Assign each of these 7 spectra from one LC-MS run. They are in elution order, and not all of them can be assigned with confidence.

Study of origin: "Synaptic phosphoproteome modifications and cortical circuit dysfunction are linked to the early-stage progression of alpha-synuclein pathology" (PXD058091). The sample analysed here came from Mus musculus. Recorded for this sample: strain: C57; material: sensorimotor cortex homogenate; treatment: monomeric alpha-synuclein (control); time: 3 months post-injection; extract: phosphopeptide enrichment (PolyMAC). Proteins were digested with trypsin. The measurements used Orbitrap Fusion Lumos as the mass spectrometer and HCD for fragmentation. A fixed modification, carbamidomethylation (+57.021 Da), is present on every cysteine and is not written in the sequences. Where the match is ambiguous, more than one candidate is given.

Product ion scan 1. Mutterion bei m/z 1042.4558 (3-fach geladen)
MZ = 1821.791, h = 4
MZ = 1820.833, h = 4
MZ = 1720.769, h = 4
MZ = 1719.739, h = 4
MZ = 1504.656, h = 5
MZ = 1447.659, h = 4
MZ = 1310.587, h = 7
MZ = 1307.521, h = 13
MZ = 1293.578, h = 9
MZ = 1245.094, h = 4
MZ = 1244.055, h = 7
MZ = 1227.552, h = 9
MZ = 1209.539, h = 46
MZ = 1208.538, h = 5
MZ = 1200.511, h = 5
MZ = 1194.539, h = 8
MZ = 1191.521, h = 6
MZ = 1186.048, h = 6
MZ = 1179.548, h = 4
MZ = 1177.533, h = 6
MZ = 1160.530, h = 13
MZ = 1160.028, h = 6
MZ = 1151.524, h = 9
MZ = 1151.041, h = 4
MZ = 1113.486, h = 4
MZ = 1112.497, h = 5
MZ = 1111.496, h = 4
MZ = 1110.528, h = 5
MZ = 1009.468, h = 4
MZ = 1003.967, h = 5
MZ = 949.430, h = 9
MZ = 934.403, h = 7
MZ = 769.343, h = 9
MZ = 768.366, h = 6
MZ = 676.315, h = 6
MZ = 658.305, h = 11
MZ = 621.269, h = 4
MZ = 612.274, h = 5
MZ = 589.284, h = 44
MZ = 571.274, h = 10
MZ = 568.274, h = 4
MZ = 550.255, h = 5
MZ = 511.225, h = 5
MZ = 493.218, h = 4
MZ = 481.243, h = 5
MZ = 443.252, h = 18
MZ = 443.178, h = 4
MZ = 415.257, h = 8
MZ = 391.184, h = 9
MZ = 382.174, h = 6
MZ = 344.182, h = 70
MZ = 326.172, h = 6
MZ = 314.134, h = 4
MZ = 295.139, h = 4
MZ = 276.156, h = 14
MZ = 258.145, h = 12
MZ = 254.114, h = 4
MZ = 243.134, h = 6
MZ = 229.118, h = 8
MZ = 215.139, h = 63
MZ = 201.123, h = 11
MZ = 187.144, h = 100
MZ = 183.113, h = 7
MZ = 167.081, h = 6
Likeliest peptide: TLEVVS[Phospho]PSQSVTGSAGHTPYYQS[Phospho]PTDEK
Estimated confidence: 98%
Other possibilities: -
Theoretical neutral mass: 3124.3315 Da
Precursor mass error: +4.5 ppm
Source protein: Microtubule-associated protein 1B (Map1b, P14873)
Peak labels: 183.113 (int. VT-H2O), 187.144 (a2), 201.123 (int. VT), 215.139 (b2), 229.118 (int. EV), 243.134 (int. LE), 258.145 (y2-H2O), 276.156 (y2), 314.134 (int. PTD), 326.172 (b3-H2O), 344.182 (b3), 391.184 (y3), 415.257 (a4), 443.178 (int. PTDE), 443.252 (b4), 571.274 (y5-H2O), 589.284 (y5), 658.305 (y6-H3PO4), 949.430 (y8-H3PO4), 1003.967 (y19-H3PO4++), 1111.496 (y21-H3PO4++), 1112.497 (y9-H3PO4), 1160.028 (y22-H3PO4++), 1160.530 (y22-H3PO4++ isotope), 1200.511 (y22-NH3++), 1209.539 (y10-H3PO4), 1307.521 (y10), 1310.587 (y11-H3PO4), 1447.659 (y12-H3PO4)

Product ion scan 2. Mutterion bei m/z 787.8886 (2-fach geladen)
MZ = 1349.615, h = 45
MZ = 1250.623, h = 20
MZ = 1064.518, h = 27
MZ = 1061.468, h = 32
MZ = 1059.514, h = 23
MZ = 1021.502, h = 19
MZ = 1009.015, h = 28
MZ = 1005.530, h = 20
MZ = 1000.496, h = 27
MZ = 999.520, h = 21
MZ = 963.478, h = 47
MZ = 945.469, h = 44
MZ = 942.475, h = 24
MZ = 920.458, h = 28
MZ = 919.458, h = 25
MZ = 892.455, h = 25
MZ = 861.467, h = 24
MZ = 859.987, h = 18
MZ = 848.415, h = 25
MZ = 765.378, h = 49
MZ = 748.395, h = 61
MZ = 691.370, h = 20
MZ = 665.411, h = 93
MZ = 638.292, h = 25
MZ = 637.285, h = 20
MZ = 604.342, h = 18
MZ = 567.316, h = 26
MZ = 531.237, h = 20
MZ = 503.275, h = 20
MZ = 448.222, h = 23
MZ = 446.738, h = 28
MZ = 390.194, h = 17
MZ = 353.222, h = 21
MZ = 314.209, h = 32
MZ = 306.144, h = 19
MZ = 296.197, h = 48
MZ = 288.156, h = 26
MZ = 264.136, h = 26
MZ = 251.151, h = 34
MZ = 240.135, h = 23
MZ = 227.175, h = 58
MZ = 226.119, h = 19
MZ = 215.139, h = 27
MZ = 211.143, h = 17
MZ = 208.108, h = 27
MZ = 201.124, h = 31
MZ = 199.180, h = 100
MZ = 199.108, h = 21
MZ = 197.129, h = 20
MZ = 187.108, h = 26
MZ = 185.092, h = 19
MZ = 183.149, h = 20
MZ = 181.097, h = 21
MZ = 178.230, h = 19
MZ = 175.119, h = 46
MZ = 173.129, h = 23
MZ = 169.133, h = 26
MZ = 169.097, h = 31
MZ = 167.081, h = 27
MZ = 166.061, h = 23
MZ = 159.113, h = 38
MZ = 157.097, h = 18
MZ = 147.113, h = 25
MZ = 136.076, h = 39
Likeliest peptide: LLSVTPTS[Phospho]EGYSIK
Estimated confidence: 90%
Other possibilities: LLSVTPTSEGYS[Phospho]IK (prob. 5%)
Theoretical neutral mass: 1573.7641 Da
Precursor mass error: -0.9 ppm
Source protein: Adipose-secreted signaling protein (Adissp, Q9D1K7)
Peak labels for the leading candidate: 136.076 (imm. Y), 147.113 (y1), 199.180 (a2), 227.175 (b2), 288.156 (int. SVT), 296.197 (b3-H2O), 314.209 (b3), 531.237 (y9++), 567.316 (y5), 765.378 (y7-H3PO4), 963.478 (y9-H3PO4), 1061.468 (y9), 1064.518 (y10-H3PO4), 1250.623 (y12-H3PO4)

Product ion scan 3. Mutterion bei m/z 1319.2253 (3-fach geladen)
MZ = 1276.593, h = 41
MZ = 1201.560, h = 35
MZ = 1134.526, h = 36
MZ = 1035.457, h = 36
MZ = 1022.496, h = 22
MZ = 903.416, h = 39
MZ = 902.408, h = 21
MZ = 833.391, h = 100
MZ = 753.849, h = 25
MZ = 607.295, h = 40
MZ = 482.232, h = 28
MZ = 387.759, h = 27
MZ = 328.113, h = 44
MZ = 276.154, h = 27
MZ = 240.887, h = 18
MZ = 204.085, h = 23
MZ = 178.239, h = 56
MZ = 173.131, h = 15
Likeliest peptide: APSPEPPTEEVAAETNST[Phospho]PDDLEAQDALS[Phospho]PETTEEK
Estimated confidence: 65%
Other possibilities: APSPEPPTEEVAAETNS[Phospho]TPDDLEAQDALS[Phospho]PETTEEK (prob. 20%)
Source protein: NCK-interacting protein with SH3 domain (Nckipsd, Q9ESJ4)
Peak labels for the leading candidate: 276.154 (y2), 328.113 (int. PDD), 482.232 (b5), 607.295 (y5), 833.391 (y7), 902.408 (y8-H3PO4), 1035.457 (b10), 1134.526 (b11), 1201.560 (y11-H3PO4), 1276.593 (b13)

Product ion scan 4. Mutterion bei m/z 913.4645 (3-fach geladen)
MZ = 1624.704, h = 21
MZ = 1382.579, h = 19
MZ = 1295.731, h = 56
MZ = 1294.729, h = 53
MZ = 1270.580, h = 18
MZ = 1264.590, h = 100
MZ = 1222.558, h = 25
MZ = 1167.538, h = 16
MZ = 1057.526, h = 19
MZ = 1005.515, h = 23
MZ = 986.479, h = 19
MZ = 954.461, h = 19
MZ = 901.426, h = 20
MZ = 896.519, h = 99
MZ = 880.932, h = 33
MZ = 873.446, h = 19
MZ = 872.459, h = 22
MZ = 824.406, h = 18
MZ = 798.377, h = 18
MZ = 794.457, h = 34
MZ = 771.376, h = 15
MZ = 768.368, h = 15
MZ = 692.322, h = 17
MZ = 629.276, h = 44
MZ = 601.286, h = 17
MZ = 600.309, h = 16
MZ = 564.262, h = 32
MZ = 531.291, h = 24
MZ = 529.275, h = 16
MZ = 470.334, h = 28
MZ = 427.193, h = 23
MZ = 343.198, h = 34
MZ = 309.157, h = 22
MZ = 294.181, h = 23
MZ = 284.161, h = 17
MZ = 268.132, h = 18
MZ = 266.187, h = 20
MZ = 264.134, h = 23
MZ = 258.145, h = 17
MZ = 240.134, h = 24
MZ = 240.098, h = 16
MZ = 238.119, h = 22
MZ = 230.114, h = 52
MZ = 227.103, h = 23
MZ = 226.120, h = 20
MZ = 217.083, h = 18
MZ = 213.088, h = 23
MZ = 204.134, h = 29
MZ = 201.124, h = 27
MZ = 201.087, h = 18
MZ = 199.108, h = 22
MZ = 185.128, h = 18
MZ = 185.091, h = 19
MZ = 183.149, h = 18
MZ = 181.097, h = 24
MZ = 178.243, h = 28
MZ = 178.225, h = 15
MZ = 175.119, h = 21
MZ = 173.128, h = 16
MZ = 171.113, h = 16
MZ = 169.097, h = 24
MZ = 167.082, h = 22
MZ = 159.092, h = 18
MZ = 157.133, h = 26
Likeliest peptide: TQLWASEPGT[Phospho]PPVPTSLPSQNPILK
Estimated confidence: 55%
Other possibilities: TQLWAS[Phospho]EPGTPPVPTSLPSQNPILK (prob. 30%)
Source protein: Serrate RNA effector molecule homolog (Srrt, Q99MR6)
Peak labels for the leading candidate: 159.092 (imm. W), 213.088 (b2-NH3), 230.114 (b2), 294.181 (int. PPV), 343.198 (b3), 427.193 (int. PSQN), 470.334 (y4), 529.275 (b4), 600.309 (b5), 794.457 (y15++), 798.377 (b7-H2O), 896.519 (y8), 1294.729 (y12), 1295.731 (y12 isotope)

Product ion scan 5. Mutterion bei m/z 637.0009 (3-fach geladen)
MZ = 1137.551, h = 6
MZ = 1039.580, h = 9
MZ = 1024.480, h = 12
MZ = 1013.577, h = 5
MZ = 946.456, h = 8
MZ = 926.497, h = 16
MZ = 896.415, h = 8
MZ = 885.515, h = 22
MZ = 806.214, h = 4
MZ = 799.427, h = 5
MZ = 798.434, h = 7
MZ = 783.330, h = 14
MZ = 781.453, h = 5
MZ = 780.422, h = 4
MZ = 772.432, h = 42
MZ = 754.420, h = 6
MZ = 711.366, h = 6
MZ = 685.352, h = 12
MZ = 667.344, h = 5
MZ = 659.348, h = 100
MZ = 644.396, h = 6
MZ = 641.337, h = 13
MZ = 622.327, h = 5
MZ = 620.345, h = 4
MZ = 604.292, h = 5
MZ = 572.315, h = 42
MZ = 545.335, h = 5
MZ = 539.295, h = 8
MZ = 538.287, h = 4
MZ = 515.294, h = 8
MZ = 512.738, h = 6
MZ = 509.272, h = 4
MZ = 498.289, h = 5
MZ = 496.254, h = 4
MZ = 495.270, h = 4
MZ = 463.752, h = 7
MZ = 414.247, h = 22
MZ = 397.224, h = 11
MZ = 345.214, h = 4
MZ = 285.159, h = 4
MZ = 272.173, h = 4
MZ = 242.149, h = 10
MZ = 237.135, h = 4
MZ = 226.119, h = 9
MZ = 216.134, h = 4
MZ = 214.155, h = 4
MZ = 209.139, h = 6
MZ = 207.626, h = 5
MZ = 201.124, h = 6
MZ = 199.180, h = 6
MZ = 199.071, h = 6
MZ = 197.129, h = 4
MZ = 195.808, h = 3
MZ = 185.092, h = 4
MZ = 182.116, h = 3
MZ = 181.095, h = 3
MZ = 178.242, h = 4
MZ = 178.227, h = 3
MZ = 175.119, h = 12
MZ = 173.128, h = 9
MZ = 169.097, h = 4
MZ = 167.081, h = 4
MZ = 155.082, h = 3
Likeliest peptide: SKS[Phospho]EASLLQLLSGTPAAR
Estimated confidence: 55%
Other possibilities: SKSEAS[Phospho]LLQLLSGTPAAR (prob. 35%); S[Phospho]KSEASLLQLLSGTPAAR (prob. 5%)
Source protein: Pleckstrin homology domain-containing family G member 5 (Plekhg5, Q66T02)
Peak labels for the leading candidate: 169.097 (int. PA), 173.128 (int. SL-CO), 175.119 (y1), 201.124 (int. SL), 207.626 (y4++), 214.155 (int. LQ-CO), 216.134 (b2), 242.149 (int. LQ), 285.159 (b3-H3PO4), 397.224 (y4-NH3), 414.247 (y4), 463.752 (b9-H3PO4++), 498.289 (y10-H2O++), 512.738 (b9++), 515.294 (y5), 572.315 (y6), 620.345 (b12-H3PO4++), 641.337 (y7-H2O), 659.348 (y7), 685.352 (b7-H3PO4), 754.420 (y8-H2O), 772.432 (y8), 783.330 (b7), 798.434 (b8-H3PO4), 885.515 (y9), 896.415 (b8), 926.497 (b9-H3PO4), 1013.577 (y10), 1024.480 (b9), 1039.580 (b10-H3PO4), 1137.551 (b10)

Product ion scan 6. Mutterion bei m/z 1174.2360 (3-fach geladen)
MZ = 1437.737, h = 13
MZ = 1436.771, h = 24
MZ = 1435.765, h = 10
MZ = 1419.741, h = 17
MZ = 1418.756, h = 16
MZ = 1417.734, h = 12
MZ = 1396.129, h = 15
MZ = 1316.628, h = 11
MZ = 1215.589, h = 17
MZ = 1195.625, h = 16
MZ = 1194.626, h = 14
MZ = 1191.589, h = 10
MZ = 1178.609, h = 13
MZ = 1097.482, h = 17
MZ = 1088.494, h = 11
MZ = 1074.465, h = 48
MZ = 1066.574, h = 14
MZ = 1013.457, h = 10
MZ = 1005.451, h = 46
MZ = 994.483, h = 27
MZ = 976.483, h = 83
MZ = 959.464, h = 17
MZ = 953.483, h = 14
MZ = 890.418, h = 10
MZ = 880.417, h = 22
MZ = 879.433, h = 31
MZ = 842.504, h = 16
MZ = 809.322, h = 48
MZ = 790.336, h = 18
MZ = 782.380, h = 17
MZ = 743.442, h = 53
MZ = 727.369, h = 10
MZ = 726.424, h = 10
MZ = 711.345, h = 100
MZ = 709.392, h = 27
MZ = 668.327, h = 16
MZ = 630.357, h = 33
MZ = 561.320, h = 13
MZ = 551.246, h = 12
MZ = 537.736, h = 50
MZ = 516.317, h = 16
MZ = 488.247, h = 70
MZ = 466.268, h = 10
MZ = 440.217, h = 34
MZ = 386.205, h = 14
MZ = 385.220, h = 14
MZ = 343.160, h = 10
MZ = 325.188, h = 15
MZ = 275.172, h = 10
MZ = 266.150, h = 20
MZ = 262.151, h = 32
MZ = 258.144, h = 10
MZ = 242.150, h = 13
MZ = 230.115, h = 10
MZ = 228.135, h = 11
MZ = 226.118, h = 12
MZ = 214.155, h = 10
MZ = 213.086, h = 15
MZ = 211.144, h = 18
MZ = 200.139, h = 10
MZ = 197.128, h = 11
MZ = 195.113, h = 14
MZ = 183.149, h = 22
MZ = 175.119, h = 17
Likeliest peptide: QLGLAKDPLEEIQPLNDLDESQPPAPGS[Phospho]PESR
Estimated confidence: 90%
Other possibilities: -
Theoretical neutral mass: 3519.6770 Da
Precursor mass error: +2.6 ppm
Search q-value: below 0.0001
Source protein: Microtubule-associated serine/threonine-protein kinase 3 (Mast3, Q3U214)
Peak labels: 175.119 (y1), 183.149 (int. PL-CO), 195.113 (int. PP), 200.139 (int. AK), 211.144 (int. PL), 213.086 (int. DP), 214.155 (a2), 226.118 (int. QP), 228.135 (int. LN), 242.150 (b2), 262.151 (y2), 266.150 (int. PPA), 325.188 (int. PLN), 343.160 (int. LND), 440.217 (y9-H3PO4++), 466.268 (b5-NH3), 488.247 (y4), 537.736 (y10++), 668.327 (int. PLNDLD), 709.392 (b7-NH3), 711.345 (y7-H3PO4), 726.424 (b7), 782.380 (y8-H3PO4), 809.322 (y7), 879.433 (y9-H3PO4), 976.483 (y10-H3PO4), 994.483 (y19-H3PO4++), 1074.465 (y10), 1191.589 (y12-H3PO4), 1194.626 (b11), 1195.625 (b11 isotope), 1418.756 (b13-NH3)

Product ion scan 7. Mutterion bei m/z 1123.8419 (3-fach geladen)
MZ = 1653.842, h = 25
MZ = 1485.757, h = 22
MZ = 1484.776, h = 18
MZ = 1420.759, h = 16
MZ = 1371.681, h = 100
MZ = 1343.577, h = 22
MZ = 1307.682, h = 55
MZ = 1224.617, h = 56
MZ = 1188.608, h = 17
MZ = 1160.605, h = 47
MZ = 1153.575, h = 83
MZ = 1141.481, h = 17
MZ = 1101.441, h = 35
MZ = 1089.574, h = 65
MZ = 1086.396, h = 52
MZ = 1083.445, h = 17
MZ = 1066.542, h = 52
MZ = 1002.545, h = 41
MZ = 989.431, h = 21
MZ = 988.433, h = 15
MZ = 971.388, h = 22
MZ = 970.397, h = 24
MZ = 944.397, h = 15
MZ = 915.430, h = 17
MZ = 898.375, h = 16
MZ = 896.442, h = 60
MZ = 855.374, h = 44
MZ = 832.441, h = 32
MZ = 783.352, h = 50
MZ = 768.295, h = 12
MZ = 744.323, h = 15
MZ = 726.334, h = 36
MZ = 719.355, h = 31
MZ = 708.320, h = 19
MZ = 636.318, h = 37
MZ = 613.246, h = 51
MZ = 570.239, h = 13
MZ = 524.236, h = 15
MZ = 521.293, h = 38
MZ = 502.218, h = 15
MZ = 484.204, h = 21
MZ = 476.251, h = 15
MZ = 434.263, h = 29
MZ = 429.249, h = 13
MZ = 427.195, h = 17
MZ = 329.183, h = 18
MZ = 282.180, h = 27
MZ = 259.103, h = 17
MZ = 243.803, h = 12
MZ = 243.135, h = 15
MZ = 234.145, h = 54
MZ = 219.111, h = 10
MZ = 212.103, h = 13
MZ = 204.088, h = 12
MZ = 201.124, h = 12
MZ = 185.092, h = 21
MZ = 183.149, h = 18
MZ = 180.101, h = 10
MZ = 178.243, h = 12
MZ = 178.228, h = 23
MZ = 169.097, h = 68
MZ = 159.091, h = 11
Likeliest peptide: TT[Phospho]TSEELEDMLESGNPAIFASGIIM[Oxidation]DSSISK
Estimated confidence: 30%
Other possibilities: T[Phospho]TTSEELEDMLESGNPAIFASGIIM[Oxidation]DSSISK (prob. 20%); TTTS[Phospho]EELEDMLESGNPAIFASGIIM[Oxidation]DSSISK (prob. 20%); TTT[Phospho]SEELEDMLESGNPAIFASGIIM[Oxidation]DSSISK (prob. 10%)
Source protein: Syntaxin-1A (Stx1a, O35526)
Peak labels for the leading candidate: 185.092 (b2-H3PO4), 234.145 (y2), 259.103 (int. SGN), 282.180 (int. PAI), 329.183 (int. ASGI), 429.249 (int. PAIF), 434.263 (y4), 502.218 (b5-H3PO4), 521.293 (y5), 636.318 (y6), 719.355 (y7-CH4SO), 783.352 (y7), 832.441 (y8-CH4SO), 896.442 (y8), 1002.545 (y10-CH4SO), 1066.542 (y10), 1086.396 (b9), 1089.574 (y11-CH4SO), 1153.575 (y11), 1224.617 (y12), 1307.682 (y13-CH4SO), 1371.681 (y13), 1484.776 (y14)